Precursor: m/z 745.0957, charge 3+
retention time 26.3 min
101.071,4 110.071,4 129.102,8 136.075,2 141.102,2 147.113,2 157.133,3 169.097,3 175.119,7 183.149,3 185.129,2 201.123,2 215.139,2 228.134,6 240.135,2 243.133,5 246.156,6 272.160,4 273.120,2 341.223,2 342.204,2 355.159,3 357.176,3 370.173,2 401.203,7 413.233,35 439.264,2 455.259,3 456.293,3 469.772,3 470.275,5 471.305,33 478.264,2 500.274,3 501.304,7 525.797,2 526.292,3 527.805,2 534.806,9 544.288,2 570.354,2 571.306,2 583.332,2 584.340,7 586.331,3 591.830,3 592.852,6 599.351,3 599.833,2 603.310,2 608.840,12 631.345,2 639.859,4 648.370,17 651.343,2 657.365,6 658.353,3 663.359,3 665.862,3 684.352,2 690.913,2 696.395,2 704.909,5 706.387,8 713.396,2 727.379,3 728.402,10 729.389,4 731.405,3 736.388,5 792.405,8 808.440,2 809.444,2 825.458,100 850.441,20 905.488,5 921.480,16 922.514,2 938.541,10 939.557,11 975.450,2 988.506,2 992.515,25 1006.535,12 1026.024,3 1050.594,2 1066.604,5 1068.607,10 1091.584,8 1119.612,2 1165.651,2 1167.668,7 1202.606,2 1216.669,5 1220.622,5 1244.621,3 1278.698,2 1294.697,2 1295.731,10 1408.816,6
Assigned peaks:
  175.119 y1 +R
  471.305 y4 +PAK
  586.331 y5 +D
  657.365 y6 +A
  728.402 y7 +A
  825.458 y8 +P
  413.233 y8²⁺
  938.541 y9 +I
  469.772 y9²⁺
  1066.604 y10 +Q
  1165.651 y11 +V
  583.332 y11²⁺
  1294.697 y12 +E
  129.102 b2²⁺ +KK
  599.351 b5 +DNL
  713.396 b6 +N
  939.557 b8 +LI
  1068.607 b9 +E
  534.806 b9²⁺
  1167.668 b10 +V
  584.340 b10²⁺
  1295.731 b11 +Q
  648.370 b11²⁺
  1408.816 b12 +I
  704.909 b12²⁺
  808.440 y8-NH3
  922.514 y17-H2O²⁺
  809.444 b7-NH3
  1050.594 b9-H2O
  525.797 b9-H2O²⁺
  526.292 b9-NH3²⁺
  1278.698 b11-NH3
  639.859 b11-NH3²⁺
  696.395 b12-NH3²⁺
  141.102 internal PA-CO
  169.097 internal PA
  215.139 internal IE-CO
  228.134 internal NL
  240.135 internal PAA
  243.133 internal IE
  342.204 internal IEV
  355.159 internal PAAD
  357.176 internal EVQ
  455.259 internal NLNL
  101.071 imm(Q)
Peptide call: KKDNLNLIEVQIPAADPAKR
ID confidence: 99%
Modifications: none; Elemental formula: C98H169N29O30; Calculated monoisotopic mass: 2232.2590 Da; Precursor mass error: +2.8 ppm; Matched intensity: 59%; Bond coverage: 13 of 19; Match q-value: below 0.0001; Organism: Akkermansia muciniphila; Order not fixed by the main ion series: D3-L5, P17-K19

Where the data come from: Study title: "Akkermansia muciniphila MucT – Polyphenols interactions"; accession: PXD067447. The specimen is from Akkermansia muciniphila ATCC BAA-835. The sample: strain: MucT (ATCC BAA-835); material: cells; medium: basal medium; treatment: vehicle control; time: 21 h. Protease used: trypsin. Data were collected with HCD fragmentation on Orbitrap Exploris 480.